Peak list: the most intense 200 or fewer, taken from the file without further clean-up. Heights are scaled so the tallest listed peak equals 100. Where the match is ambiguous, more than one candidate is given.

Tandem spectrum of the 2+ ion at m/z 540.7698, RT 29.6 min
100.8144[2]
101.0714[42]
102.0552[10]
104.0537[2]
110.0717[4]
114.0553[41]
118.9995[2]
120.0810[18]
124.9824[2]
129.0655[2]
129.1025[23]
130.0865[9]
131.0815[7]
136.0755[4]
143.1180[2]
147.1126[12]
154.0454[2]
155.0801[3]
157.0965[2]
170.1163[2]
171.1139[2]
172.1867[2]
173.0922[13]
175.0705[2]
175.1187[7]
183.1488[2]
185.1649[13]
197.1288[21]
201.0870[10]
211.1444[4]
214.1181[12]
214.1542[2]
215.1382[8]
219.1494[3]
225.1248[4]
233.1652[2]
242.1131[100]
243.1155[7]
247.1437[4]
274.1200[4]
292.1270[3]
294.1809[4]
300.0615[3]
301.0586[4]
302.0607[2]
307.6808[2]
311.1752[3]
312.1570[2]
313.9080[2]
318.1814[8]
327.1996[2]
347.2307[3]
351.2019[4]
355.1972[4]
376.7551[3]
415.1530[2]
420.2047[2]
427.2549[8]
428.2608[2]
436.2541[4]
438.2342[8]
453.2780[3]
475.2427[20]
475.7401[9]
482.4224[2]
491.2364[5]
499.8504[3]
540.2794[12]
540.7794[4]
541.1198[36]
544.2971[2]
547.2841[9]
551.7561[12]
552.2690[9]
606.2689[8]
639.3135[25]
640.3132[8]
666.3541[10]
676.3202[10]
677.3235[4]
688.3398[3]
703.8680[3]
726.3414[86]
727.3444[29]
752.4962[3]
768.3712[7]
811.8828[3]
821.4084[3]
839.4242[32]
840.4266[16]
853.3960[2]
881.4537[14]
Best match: [Acetyl]-AQISSNSGFK [very strong]
PTMs: acetylation on the N-terminus; Share of listed intensity explained: 59%; Bonds covered: 8 of 9; Protein match: Phosphatidylinositol 4-phosphate 3-kinase C2 domain-containing subunit alpha (PIK3C2A, O00443); Protein's organism: Homo sapiens; Observed mass: 1079.525 Da; Residues the ladder does not order: S5-N6
What each peak is:
101.0714 Q immonium
114.0553 b1
120.0810 F immonium
129.1025 y1-H2O
130.0865 y1-NH3
147.1126 y1
175.0705 int. SS
214.1181 a2
242.1131 b2
243.1155 b2 M+1
274.1200 int. SGF-H2O
292.1270 int. SGF
294.1809 y2
327.1996 a3
351.2019 y3
355.1972 b3
438.2342 y4
475.2427 y9-H2O 2+
475.7401 y9-H2O 2+ M+1
639.3135 y6
640.3132 y6 M+1
726.3414 y7
727.3444 y7 M+1
821.4084 y8-H2O
839.4242 y8
840.4266 y8 M+1

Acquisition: Origin (species): Homo sapiens. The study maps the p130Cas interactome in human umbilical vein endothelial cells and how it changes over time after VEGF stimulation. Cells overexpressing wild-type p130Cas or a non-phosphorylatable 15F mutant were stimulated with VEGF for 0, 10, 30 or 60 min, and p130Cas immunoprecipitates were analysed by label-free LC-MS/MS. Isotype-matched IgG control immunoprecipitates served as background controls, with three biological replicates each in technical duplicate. The sample: strain: HUVEC; material: endothelial cell lysate immunoprecipitate; genotype: p130Cas 15F mutant overexpression; treatment: VEGF; time: 60 min; extract: p130Cas IP; method: nanoLC-MS/MS Q Exactive, label-free DDA. The enzyme used for digestion was trypsin. Fragmentation method: HCD.